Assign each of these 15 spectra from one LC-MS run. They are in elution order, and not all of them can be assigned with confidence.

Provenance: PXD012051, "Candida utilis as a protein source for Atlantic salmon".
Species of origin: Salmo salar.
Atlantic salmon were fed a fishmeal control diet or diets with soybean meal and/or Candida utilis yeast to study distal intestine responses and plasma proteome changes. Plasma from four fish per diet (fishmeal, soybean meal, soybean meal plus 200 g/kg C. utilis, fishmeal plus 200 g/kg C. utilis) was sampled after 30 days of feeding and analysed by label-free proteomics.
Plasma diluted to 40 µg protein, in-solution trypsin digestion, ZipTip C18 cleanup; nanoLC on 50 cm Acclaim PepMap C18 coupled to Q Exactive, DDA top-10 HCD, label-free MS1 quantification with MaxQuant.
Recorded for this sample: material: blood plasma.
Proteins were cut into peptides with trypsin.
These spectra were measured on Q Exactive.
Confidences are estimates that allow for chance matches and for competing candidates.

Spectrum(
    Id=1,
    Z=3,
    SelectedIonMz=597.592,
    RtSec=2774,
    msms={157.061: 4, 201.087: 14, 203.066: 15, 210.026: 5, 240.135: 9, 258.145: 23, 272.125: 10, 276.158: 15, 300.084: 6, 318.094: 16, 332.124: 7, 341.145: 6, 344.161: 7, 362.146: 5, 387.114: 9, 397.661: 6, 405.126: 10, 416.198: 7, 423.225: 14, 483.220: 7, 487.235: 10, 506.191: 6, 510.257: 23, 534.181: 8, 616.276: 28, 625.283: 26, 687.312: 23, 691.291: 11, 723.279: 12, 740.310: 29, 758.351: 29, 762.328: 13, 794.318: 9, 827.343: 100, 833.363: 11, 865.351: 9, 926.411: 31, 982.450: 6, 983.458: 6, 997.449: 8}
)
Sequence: KM[Dioxidation]C[Carbamidomethyl]AAEAAVSDDSFEK
Est. probability: 0.85
Mods: dioxidation on M2 and carbamidomethylation on C3; Molecular formula: C72H115N19O30S2; Monoisotopic mass: 1789.7499 Da; Backbone bonds with an ion: 9 of 15
What each peak is: 201.087 [internal-AE], 203.066 [internal-SD], 258.145 [y2-H2O], 272.125 [internal-AAE], 276.158 [y2], 300.084 [internal-SDD-H2O], 318.094 [internal-SDD], 362.146 [b6(2+)], 397.661 [b7(2+)], 405.126 [internal-SDDS], 423.225 [y3], 510.257 [y4], 625.283 [y5], 723.279 [b6], 740.310 [y6], 794.318 [b7], 827.343 [y7], 865.351 [b8], 926.411 [y8], 997.449 [y9]

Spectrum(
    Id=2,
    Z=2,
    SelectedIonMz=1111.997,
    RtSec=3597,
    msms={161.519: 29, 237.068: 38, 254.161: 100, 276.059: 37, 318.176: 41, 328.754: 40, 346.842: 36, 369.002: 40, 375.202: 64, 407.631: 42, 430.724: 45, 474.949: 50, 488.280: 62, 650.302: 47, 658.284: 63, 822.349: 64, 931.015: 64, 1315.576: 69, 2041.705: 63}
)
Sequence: RPHETGDYMLDC[Carbamidomethyl]VC[Carbamidomethyl]LGNGK at M+1
Est. probability: 0.85
Mods: carbamidomethylation on C12 and carbamidomethylation on C14; Molecular formula: C91H144N28O31S3; Monoisotopic mass: 2220.9714 Da; Backbone bonds with an ion: 5 of 18
What each peak is: 254.161 [b2], 318.176 [y3], 375.202 [y4], 488.280 [y5], 658.284 [b11(2+)], 1315.576 [b11]

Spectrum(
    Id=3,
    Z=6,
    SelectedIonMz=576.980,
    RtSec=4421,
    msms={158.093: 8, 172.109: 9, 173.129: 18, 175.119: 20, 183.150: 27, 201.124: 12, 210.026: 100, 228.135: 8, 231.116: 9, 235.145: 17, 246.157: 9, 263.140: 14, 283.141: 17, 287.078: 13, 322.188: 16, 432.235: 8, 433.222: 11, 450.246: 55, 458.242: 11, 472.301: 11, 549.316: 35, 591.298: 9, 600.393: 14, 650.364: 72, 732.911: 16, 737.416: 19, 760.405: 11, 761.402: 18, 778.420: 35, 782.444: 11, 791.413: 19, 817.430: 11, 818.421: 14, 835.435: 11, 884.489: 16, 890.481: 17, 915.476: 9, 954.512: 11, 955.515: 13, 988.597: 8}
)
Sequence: KVMIKPYKPMTFVQTDKPIYNPGQTVQFR at M+2
Est. probability: 0.90
Mods: none; Molecular formula: C160H252N40O41S2; Monoisotopic mass: 3453.8305 Da; Backbone bonds with an ion: 12 of 28
What each peak is: 158.093 [y1-NH3], 173.129 [internal-TV-CO], 175.119 [y1], 201.124 [internal-TV], 228.135 [internal-VQ], 231.116 [internal-VM], 283.141 [internal-PGQ], 322.188 [y2], 432.235 [y3-H2O], 433.222 [y3-NH3], 450.246 [y3], 458.242 [y8-NH3(2+)], 472.301 [b4], 549.316 [y4], 600.393 [b5], 650.364 [y5], 732.911 [b12(2+)], 760.405 [y6-H2O], 761.402 [y6-NH3], 778.420 [y6], 782.444 [b13(2+)], 817.430 [y7-H2O], 818.421 [y7-NH3], 915.476 [y8-NH3], 954.512 [b16(2+)], 988.597 [b8]

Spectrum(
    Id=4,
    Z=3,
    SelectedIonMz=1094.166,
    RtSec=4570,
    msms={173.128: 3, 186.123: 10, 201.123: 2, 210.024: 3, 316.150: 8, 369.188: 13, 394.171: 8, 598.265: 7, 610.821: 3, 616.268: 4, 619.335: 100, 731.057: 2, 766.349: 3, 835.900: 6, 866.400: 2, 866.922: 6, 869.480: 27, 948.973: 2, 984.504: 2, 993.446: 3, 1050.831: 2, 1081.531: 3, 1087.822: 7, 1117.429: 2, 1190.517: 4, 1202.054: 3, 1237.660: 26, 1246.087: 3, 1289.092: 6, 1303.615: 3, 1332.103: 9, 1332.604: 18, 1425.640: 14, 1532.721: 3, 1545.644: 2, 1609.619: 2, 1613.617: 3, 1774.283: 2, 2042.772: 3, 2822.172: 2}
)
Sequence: EDGKWSSSTDC[Carbamidomethyl]ELITC[Carbamidomethyl]GDPRDPLVSSPNR at M+2
Est. probability: 0.60
What each peak is: 186.123 [internal-GK], 369.188 [y3-NH3], 598.265 [b5-H2O], 610.821 [y11-NH3(2+)], 616.268 [b5], 619.335 [y11(2+)], 835.900 [y15(2+)], 869.480 [y8], 948.973 [y17(2+)], 984.504 [y9], 1087.822 [p-NH3(3+)], 1237.660 [y11], 1332.103 [y24(2+)], 1332.604 [y24(2+) M+1]

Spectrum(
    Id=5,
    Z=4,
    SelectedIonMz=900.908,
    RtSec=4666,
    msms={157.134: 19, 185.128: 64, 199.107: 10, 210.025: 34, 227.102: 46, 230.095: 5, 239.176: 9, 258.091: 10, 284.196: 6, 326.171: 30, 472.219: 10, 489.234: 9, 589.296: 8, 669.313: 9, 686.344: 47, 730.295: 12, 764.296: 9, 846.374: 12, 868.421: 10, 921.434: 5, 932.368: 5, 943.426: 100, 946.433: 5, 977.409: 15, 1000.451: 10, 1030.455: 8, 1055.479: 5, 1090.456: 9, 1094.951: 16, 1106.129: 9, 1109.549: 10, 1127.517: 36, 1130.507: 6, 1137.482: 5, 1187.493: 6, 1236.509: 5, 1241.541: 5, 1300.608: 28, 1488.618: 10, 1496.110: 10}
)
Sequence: LAVPEVYC[Carbamidomethyl]DASSKPEPHTESC[Carbamidomethyl]N[Deamidated]PSPC[Carbamidomethyl]PPMWR at M+1
Est. probability: 0.70
Alternatives: LAVPEVYC[Carbamidomethyl]DASSKPEPHTESC[Carbamidomethyl]NPSPC[Carbamidomethyl]PPMWR at M+2 (prob. 0.20)
Deamidation and a 13C precursor both add about 1 Da.
What each peak is (first sequence): 157.134 [a2], 185.128 [b2], 199.107 [internal-PE-CO], 227.102 [internal-PE], 230.095 [internal-PC[Carbamidomethyl]-CO], 258.091 [internal-PC[Carbamidomethyl]], 284.196 [b3], 326.171 [internal-VPE], 472.219 [y7(2+)], 489.234 [internal-PEVY], 589.296 [y4], 669.313 [y5-NH3], 686.344 [y5], 764.296 [internal-PEVYC[Carbamidomethyl]D], 846.374 [y6], 943.426 [y7], 977.409 [y16(2+)], 1030.455 [y8], 1090.456 [y18(2+)], 1106.129 [y28(3+)], 1127.517 [y9], 1241.541 [y21(2+)], 1496.110 [y25(2+)]

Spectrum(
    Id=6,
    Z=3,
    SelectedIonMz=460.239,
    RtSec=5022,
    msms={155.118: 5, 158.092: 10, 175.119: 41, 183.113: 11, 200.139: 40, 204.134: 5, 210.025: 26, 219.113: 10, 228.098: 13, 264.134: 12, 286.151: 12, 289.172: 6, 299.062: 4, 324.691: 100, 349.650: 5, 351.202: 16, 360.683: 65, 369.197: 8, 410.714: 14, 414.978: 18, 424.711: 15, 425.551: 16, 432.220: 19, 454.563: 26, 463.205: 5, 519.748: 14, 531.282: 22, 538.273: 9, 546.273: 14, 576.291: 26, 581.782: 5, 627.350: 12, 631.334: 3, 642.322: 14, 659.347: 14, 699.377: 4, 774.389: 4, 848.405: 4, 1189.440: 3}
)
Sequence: NILILDQVQER + a calcium ion in place of two protons (+37.947 Da) (site open)
Est. probability: 0.90
What each peak is: 158.092 [y1-NH3], 175.119 [y1], 200.139 [a2], 286.151 [y2-H2O], 432.220 [y3], 454.563 [p-NH3(3+)], 463.205 [y7(2+)], 519.748 [y8(2+)], 576.291 [y9(2+)], 642.322 [y5-NH3], 659.347 [y5]

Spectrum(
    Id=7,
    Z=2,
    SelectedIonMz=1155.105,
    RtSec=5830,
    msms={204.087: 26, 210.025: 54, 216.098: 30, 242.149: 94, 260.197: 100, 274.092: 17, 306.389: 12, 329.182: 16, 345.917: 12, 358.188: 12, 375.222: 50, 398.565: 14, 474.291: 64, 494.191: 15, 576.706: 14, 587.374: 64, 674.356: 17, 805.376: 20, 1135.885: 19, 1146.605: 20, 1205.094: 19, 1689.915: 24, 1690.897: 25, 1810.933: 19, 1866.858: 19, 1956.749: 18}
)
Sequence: LQSQYN[Deamidated]GKELTTNMIIVDLK
Est. probability: 0.80
Alternatives: LQSQYNGKELTTN[Deamidated]MIIVDLK (prob. 0.10)
What each peak is (first sequence): 216.098 [internal-QS], 242.149 [b2], 260.197 [y2], 329.182 [b3], 375.222 [y3], 474.291 [y4], 494.191 [internal-SQYN[Deamidated]], 587.374 [y5], 805.376 [b14(2+)], 1689.915 [y15]

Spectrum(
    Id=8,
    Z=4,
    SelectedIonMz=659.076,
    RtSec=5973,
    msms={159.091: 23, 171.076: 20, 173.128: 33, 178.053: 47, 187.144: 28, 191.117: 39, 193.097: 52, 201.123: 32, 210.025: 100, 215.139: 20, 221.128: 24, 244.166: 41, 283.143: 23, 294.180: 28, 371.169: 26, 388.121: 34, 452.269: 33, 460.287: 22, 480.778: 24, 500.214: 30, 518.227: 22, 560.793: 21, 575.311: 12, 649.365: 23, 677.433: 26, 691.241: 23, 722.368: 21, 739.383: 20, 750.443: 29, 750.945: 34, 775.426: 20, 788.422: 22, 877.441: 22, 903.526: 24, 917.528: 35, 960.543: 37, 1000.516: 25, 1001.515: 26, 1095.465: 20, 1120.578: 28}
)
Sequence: EGTFTLFDKVDAGMC[Carbamidomethyl]GPEGVKVFK at M+1
Est. probability: 0.60
What each peak is: 294.180 [y2], 452.269 [y8(2+)], 480.778 [y9(2+)], 518.227 [b5-H2O], 560.793 [y10(2+)], 677.433 [y6], 903.526 [y8], 960.543 [y9], 1120.578 [y10]

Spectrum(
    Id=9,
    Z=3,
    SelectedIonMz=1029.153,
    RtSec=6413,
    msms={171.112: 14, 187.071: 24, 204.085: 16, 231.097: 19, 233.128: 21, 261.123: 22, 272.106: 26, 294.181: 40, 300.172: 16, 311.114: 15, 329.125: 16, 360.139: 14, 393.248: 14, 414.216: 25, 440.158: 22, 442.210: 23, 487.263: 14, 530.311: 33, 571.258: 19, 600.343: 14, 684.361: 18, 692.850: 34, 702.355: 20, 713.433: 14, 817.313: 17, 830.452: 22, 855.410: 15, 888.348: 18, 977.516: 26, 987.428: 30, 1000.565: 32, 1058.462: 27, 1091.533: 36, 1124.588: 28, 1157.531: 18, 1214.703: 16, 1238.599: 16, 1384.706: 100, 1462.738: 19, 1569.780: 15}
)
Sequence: C[Pyro-carbamidomethyl]KGLEMDAVAVTEEGQPYFFKGDHVFK
Est. probability: 0.75
What each peak is: 171.112 [internal-GL], 187.071 [internal-DA], 231.097 [internal-TE], 233.128 [internal-PY-CO], 261.123 [internal-PY], 272.106 [b2], 294.181 [y2], 311.114 [b3-H2O], 329.125 [b3], 360.139 [internal-TEE], 393.248 [y3], 414.216 [a4], 442.210 [b4], 530.311 [y4], 571.258 [b5], 692.850 [y11(2+)], 702.355 [y6], 817.313 [b7], 830.452 [y7], 888.348 [b8], 977.516 [y8], 987.428 [b9], 1058.462 [b10], 1124.588 [y9], 1157.531 [b11], 1384.706 [y11], 1569.780 [y13]

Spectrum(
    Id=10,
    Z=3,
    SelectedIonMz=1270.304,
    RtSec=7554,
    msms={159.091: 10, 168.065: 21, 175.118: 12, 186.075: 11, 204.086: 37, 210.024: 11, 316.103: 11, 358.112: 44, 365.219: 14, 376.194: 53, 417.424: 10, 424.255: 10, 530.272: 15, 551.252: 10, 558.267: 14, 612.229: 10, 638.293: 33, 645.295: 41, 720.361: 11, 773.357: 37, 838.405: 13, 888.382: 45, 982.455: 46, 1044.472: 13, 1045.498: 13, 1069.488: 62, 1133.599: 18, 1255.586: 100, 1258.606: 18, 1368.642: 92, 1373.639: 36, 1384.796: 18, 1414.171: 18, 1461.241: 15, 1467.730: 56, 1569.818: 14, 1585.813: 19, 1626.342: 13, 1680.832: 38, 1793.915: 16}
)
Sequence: SGIYHSGAN[Deamidated]GVTLDLVEGDKINVVLWSGSSIFDNSR at M+1
Est. probability: 0.90
Mods: deamidation on N9; Molecular formula: C167H259N45O57; Monoisotopic mass: 3806.8751 Da; Backbone bonds with an ion: 18 of 35
What each peak is: 159.091 [imm W], 175.118 [y1], 376.194 [y3], 530.272 [a5], 558.267 [b5], 638.293 [y5], 645.295 [b6], 773.357 [b8], 838.405 [y7], 888.382 [b9], 982.455 [y9], 1044.472 [b11], 1069.488 [y10], 1255.586 [y11], 1258.606 [b13], 1368.642 [y12], 1373.639 [b14], 1467.730 [y13], 1680.832 [y15], 1793.915 [y16]

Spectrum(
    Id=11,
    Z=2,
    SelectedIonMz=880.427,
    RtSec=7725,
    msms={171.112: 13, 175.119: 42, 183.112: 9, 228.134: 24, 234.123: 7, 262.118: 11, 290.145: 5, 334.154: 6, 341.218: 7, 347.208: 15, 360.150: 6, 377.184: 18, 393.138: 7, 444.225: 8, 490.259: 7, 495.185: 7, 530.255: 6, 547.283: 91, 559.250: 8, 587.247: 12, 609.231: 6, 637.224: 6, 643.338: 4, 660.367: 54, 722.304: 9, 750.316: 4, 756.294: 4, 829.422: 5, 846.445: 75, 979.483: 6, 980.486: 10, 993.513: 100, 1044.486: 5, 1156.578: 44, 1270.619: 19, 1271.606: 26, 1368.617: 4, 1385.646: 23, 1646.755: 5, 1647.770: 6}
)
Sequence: IGGFN[Deamidated]NYFWIGLSDR
Est. probability: 0.55
Alternatives: IGGFNN[Deamidated]YFWIGLSDR (prob. 0.40)
Positional isomers that this scan does not fully resolve.
What each peak is (first sequence): 171.112 [b2], 175.119 [y1], 228.134 [b3], 262.118 [internal-GGF], 290.145 [y2], 334.154 [internal-FW], 360.150 [y3-NH3], 393.138 [internal-N[Deamidated]NY], 490.259 [y4], 530.255 [y5-NH3], 547.283 [y5], 587.247 [b6-NH3], 643.338 [y6-NH3], 660.367 [y6], 829.422 [y7-NH3], 846.445 [y7], 993.513 [y8], 1156.578 [y9], 1270.619 [y10], 1368.617 [y11-NH3], 1385.646 [y11], 1646.755 [y14], 1647.770 [y14 M+1]

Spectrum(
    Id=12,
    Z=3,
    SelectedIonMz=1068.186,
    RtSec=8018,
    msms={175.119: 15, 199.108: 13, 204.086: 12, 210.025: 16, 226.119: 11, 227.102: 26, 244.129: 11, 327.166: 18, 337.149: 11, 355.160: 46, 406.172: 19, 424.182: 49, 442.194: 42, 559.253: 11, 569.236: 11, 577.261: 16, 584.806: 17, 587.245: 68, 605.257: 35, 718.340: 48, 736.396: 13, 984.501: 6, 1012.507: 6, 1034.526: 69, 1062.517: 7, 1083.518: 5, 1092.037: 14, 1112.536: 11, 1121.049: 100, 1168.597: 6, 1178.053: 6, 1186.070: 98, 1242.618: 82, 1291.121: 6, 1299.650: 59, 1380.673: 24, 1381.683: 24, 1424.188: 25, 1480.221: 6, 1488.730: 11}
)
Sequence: GDPGN[Deamidated]PGLPGFSGPKGPSGPAGPVGPEGKQGMSGR at M+1
Est. probability: 0.20
Alternatives: GDPGNPGLPGFSGPKGPSGPAGPVGPEGKQGMSGR at M+2 (prob. 0.10)
Deamidation and a 13C precursor both add about 1 Da.
What each peak is (first sequence): 175.119 [y1], 1299.650 [y13], 1380.673 [y30(2+)]

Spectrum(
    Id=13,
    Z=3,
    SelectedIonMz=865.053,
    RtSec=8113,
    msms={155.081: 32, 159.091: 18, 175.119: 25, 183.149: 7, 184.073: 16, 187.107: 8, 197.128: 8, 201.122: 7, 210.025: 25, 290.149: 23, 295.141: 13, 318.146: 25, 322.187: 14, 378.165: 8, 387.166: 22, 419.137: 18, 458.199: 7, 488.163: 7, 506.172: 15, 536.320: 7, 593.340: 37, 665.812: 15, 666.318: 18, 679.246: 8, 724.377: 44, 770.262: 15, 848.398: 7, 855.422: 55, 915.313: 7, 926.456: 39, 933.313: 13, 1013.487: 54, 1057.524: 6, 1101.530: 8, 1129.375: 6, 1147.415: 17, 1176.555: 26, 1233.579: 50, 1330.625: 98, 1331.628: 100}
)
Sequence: QC[Carbamidomethyl]FSSC[Carbamidomethyl]YVDLPGYSAMMGTLFR at M+3
Est. probability: 0.99
Mods: carbamidomethylation on C2 and carbamidomethylation on C6; Molecular formula: C113H168N28O34S4; Monoisotopic mass: 2589.1161 Da; Backbone bonds with an ion: 14 of 21
What each peak is: 155.081 [internal-PG], 175.119 [y1], 318.146 [internal-PGY], 322.187 [y2], 378.165 [internal-YVD], 419.137 [b3-NH3], 506.172 [b4-NH3], 536.320 [y4], 593.340 [y5], 665.812 [y12(2+)], 666.318 [y12(2+) M+1], 724.377 [y6], 770.262 [b6], 855.422 [y7], 915.313 [b7-H2O], 926.456 [y8], 933.313 [b7], 1013.487 [y9], 1147.415 [b9], 1176.555 [y10], 1233.579 [y11], 1330.625 [y12], 1331.628 [y12 M+1]

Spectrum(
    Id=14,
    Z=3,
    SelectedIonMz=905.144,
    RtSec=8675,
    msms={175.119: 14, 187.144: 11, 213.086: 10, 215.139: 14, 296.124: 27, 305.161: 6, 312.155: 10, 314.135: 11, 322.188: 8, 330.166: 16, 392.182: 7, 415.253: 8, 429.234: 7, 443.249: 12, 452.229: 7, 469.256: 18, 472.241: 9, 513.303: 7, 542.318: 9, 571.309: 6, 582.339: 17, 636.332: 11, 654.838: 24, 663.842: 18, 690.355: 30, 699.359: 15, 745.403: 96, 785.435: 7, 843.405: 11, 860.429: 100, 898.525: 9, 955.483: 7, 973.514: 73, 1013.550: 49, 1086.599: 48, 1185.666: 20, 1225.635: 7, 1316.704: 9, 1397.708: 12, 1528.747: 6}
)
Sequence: ITDIVKDLDPDTAMVLIN[Deamidated]YIFFR
Est. probability: 0.99
Mods: deamidation on N18; Molecular formula: C126H197N27O37S; Monoisotopic mass: 2712.4084 Da; Backbone bonds with an ion: 19 of 22
What each peak is: 175.119 [y1], 187.144 [a2], 213.086 [internal-DP], 215.139 [b2], 296.124 [internal-PDT-H2O], 305.161 [y2-NH3], 312.155 [b3-H2O], 314.135 [internal-PDT], 322.188 [y2], 330.166 [b3], 392.182 [internal-IN[Deamidated]Y], 415.253 [a4], 429.234 [internal-TDIV], 443.249 [b4], 452.229 [y3-NH3], 469.256 [y3], 472.241 [internal-KDLD], 542.318 [b5], 582.339 [y4], 654.838 [b12-H2O(2+)], 663.842 [b12(2+)], 690.355 [b13-H2O(2+)], 699.359 [b13(2+)], 745.403 [y5], 785.435 [b7], 843.405 [y6-NH3], 860.429 [y6], 898.525 [b8], 973.514 [y7], 1013.550 [b9], 1086.599 [y8], 1185.666 [y9], 1225.635 [b11], 1316.704 [y10], 1397.708 [b13], 1528.747 [b14]

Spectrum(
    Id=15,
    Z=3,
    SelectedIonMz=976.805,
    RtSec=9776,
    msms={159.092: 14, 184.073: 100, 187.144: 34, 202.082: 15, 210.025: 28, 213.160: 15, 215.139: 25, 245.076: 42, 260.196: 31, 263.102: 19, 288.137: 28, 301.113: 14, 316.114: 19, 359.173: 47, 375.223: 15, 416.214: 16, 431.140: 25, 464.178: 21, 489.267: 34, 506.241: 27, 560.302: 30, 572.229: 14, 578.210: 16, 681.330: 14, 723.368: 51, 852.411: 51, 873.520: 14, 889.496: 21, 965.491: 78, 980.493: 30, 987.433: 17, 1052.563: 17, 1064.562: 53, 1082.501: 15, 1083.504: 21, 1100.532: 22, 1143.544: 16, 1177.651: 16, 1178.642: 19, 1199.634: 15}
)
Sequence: TINSPWC[Carbamidomethyl]QLFDEADALVLEYANDLK at M+3
Est. probability: 0.99
Mods: carbamidomethylation on C7; Molecular formula: C131H197N31O43S; Monoisotopic mass: 2924.3902 Da; Backbone bonds with an ion: 12 of 24
What each peak is: 159.092 [imm W], 184.073 [internal-NS-H2O], 187.144 [a2], 202.082 [internal-NS], 213.160 [internal-LV], 215.139 [b2], 245.076 [internal-DE], 260.196 [y2], 263.102 [internal-FD], 301.113 [internal-AND], 316.114 [internal-DEA], 375.223 [y3], 416.214 [b4], 431.140 [internal-DEAD], 464.178 [internal-YAND], 489.267 [y4], 560.302 [y5], 572.229 [internal-PWC[Carbamidomethyl]Q], 681.330 [b6-H2O], 723.368 [y6], 852.411 [y7], 965.491 [y8], 987.433 [b8], 1064.562 [y9], 1082.501 [b9-H2O], 1083.504 [b9-NH3], 1177.651 [y10]